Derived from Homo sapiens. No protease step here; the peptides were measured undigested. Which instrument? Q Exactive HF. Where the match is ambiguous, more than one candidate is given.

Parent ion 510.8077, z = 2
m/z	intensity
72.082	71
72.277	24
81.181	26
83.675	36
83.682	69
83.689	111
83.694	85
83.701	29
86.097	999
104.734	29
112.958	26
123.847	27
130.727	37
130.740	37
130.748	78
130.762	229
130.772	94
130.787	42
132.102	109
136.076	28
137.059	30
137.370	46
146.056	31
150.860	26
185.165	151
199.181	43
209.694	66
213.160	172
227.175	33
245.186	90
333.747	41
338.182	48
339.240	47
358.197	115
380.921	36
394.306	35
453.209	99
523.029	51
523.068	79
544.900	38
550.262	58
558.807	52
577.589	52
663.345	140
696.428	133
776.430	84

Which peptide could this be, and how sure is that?
- THVDPILLI: firm

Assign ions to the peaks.
y1 (132.102) | y2 (245.186) | b3 (338.182) | b4 (453.209) | b5 (550.262) | b6 (663.345) | b7 (776.430) | y2-H2O (227.175) | Imm-V (72.082) | Imm-L/I (86.097)

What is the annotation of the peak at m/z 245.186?
The annotation at m/z 245.186 is y2, which stands for the last 2 residues (LI), charge 1+.